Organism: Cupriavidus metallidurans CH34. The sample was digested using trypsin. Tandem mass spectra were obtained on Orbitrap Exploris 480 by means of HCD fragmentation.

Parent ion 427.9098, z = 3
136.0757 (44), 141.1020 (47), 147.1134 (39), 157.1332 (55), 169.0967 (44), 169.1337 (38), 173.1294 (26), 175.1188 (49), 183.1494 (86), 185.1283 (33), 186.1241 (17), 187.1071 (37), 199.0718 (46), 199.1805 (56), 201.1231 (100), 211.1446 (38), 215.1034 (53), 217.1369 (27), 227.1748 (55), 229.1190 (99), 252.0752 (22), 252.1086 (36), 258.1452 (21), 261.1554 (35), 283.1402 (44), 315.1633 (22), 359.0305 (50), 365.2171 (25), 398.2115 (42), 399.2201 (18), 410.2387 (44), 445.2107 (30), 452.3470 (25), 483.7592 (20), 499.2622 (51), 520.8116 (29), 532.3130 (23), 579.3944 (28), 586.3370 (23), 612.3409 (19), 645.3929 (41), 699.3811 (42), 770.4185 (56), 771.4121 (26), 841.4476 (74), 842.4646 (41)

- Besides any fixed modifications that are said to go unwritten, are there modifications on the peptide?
  No modifications to list.

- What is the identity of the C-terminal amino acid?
  Lysine [K].

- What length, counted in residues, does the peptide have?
  It has 12 residues.

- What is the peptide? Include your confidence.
  VDLLAASLTHNK (secure, 99%)

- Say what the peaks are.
  147.1134 (y1), 261.1554 (y2), 398.2115 (y3), 499.2622 (y4), 612.3409 (y5), 699.3811 (y6), 770.4185 (y7), 841.4476 (y8), 215.1034 (b2), 187.1071 (a2)

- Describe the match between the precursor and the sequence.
  Against the calculated m/z of 427.9102, the error is -1.0 ppm.